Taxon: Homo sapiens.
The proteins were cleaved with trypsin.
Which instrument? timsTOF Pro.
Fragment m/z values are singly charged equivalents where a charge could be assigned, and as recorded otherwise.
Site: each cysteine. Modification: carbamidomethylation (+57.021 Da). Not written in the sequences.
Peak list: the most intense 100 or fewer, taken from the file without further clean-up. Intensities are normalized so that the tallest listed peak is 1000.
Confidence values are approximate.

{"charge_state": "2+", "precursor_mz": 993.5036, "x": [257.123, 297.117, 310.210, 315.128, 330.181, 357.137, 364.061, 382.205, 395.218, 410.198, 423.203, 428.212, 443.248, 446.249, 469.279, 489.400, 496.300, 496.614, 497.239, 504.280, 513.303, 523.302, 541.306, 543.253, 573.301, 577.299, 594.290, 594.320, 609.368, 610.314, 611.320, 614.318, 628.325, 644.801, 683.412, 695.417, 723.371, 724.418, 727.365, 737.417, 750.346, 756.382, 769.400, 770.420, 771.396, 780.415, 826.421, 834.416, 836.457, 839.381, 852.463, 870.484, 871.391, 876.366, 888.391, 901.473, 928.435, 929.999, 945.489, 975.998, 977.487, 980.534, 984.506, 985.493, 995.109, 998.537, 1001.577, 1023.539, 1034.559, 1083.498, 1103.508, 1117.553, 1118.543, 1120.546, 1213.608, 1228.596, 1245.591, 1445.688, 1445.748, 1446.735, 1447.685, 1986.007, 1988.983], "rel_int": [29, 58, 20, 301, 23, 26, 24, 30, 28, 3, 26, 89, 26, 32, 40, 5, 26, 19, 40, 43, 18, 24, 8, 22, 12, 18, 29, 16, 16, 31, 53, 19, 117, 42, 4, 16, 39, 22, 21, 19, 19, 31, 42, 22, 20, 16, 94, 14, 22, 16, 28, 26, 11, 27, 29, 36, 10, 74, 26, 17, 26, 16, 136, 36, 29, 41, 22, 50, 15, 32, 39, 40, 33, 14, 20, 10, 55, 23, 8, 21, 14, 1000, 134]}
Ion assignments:
504.280  y(4)
769.400  y(6) +HQ
826.421  y(7) +G
1117.553  y(9) +QY
1245.591  y(10) +Q
1445.688  y(12) +SI
723.371  y(12)^2
836.457  y(14)^2 +LI
315.128  b(3) +EGQ
428.212  b(4) +L
541.306  b(5) +I
628.325  b(6) +S
614.318  y(5)-18
1228.596  y(10)-17
771.396  y(13)-17^2
297.117  b(3)-18
410.198  b(4)-18
610.314  b(6)-18
852.463  b(8)-17
513.303  a(5)
984.506  p-18^2
1986.007  p
Possible peptides:
- EGQLISIQQYGHQEVTR (confident)
Chemical formula: C85H136N26O29 | Calculated monoisotopic mass: 1984.9967 Da | Explained intensity: 57% | Source protein: Fibronectin (FN1, P02751) | Location: 678-694